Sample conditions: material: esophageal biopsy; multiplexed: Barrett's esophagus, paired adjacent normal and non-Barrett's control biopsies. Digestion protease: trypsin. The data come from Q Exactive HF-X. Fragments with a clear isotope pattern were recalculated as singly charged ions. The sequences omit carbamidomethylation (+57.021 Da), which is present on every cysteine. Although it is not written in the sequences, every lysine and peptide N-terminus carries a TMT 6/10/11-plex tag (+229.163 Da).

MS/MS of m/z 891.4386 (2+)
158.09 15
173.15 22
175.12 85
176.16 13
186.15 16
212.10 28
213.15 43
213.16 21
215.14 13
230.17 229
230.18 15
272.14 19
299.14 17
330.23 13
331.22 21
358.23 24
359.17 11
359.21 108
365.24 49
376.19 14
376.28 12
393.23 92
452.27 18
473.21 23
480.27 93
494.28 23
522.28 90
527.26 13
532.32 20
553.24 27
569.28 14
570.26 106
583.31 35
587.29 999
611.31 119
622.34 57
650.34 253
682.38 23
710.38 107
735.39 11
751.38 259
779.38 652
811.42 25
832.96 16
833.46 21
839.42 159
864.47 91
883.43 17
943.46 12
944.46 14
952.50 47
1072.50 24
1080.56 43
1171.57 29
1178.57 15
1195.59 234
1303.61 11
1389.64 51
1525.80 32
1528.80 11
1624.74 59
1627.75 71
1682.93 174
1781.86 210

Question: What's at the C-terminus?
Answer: Arginine, symbol R.

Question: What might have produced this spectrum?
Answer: YSMVELQDPNSNR 99%

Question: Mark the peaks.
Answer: y1-17 at 158.09, y1 at 175.12, internal-PN at 212.10, whole tag at 230.17, y2-17 at 272.14, internal-PNS at 299.14, y3-17 at 359.17, a1 at 365.24, y3 at 376.19, b1 at 393.23, a2 at 452.27, y4-17 at 473.21, b2 at 480.27, y5-18 at 569.28, y5-17 at 570.26, a3 at 583.31, y5 at 587.29, b3 at 611.31, a4 at 682.38, b4 at 710.38, a5 at 811.42, b5 at 839.42, y8 at 943.46, y8+i at 944.46, b6 at 952.50, y9 at 1072.50, b7 at 1080.56, y10 at 1171.57, b8-17 at 1178.57, b8 at 1195.59, y12 at 1389.64, prec at 1781.86

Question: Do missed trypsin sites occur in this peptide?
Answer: Missed sites: 0.